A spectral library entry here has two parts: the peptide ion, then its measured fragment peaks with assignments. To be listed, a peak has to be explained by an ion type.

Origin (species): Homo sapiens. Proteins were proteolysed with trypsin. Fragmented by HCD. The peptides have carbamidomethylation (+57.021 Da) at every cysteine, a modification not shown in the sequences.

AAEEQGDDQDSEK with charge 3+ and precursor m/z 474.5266
> 101.0714 137 "Q immonium";
> 102.0558 416 "E immonium";
> 115.0867 739 "a2";
> 129.1023 220 "y1-H2O";
> 130.0865 173 "y1-NH3";
> 143.0812 1000 "b2";
> 147.1125 551 "y1";
> 201.0869 189 "internal-AE";
> 241.0816 559 "internal-EE-H2O";
> 258.1473 168 "y2-H2O";
> 259.0917 496 "internal-EE";
> 272.1243 209 "b3";
> 330.1310 207 "internal-AEE";
> 363.1864 472 "y3";
> 401.1669 309 "b4";
> 478.2132 962 "y4";
> 589.2458 661 "y5-NH3";
> 606.2685 276 "y5";
> 721.3002 294 "y6";
> 836.3214 249 "y7";
> 893.3436 206 "y8"
Conf.: 99%